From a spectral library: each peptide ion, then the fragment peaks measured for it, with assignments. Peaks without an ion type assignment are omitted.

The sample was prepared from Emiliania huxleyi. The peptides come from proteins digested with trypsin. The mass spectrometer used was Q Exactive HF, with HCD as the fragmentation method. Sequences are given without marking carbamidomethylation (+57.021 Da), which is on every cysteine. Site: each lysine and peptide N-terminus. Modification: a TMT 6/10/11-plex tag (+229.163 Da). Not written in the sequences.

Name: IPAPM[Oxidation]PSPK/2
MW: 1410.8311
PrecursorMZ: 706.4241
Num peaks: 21
230.170 100 tag ion
266.150 1 int. PAP
315.260 30 a1
329.210 4 y4^2
343.254 25 b1
376.276 8 y1
419.256 2 y6-CH4SO^2
440.307 2 b2
451.254 1 y6^2
473.329 34 y2
483.350 1 a3
511.345 3 b3
560.361 2 y3
639.403 1 y4-H2O
657.414 21 y4
674.424 3 prec-CH4SO^2
740.451 2 y5-CH4SO
837.504 8 y6-CH4SO
901.504 1 y6
908.543 1 y7-CH4SO
1005.594 7 y8-CH4SO
Probability: 0.99

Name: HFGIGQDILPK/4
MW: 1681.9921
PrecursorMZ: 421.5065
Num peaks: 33
101.071 3 imm Q
110.072 1 imm H
120.081 100 imm F
143.118 3 int. GI-CO
158.093 1 int. GQ-CO
171.113 2 int. GI
186.088 6 int. GQ
230.170 46 tag ion
237.168 22 y2^2
244.093 3 int. QD
257.653 4 b2^2
286.163 16 b3^2
301.114 6 int. GQD
339.234 4 a1
342.705 6 b4^2
359.250 1 y1-NH3
362.211 1 b5-H2O^2
367.229 21 b1
371.216 8 b5^2
376.276 36 y1
414.199 1 int. IGQD
435.245 5 b6^2
473.329 48 y2
483.754 2 b7-H2O^2
484.243 2 b7-NH3^2
486.303 2 a2
492.759 13 b7^2
514.298 7 b2
571.319 27 b3
656.409 6 a4
684.404 8 b4
741.425 5 b5
984.511 2 b7
Probability: 0.99

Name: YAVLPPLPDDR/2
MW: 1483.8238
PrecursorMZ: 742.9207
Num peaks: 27
112.087 3 imm R-NH3
136.076 6 imm Y
157.109 2 y1-H2O
158.093 6 y1-NH3
175.119 36 y1
230.170 100 tag ion
273.120 4 y2-NH3
290.146 29 y2
308.197 6 int. LPP
328.114 4 int. PDD
365.239 10 a1
393.234 22 b1
436.276 9 a2
464.271 40 b2
485.199 3 y4-NH3
502.226 3 y4
520.277 4 int. PPLPD
535.345 9 a3
563.339 32 b3
635.304 6 int. PPLPDD
648.429 2 a4
676.424 14 b4
712.363 2 y6
791.405 1 y7-H2O
809.416 6 y7
922.500 1 y8
1092.604 2 y10
Probability: 0.99

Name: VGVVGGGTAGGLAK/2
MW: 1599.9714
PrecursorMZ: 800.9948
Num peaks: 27
230.170 100 tag ion
299.172 2 int. AGGL
301.244 24 a1
329.239 24 b1
358.266 2 a2
376.276 26 y1
386.260 39 b2
447.313 12 y2
457.334 22 a3
485.329 34 b3
556.403 3 a4
560.397 3 y3
584.397 12 b4
617.418 4 y4
641.419 3 b5
674.440 6 y5
698.442 2 b6
745.477 3 y6
755.461 2 b7
856.509 2 b8
903.546 3 y8
960.567 3 y9
984.567 2 b10
1017.590 10 y10
1041.589 3 b11
1116.657 3 y11
1272.748 4 y13
Probability: 0.99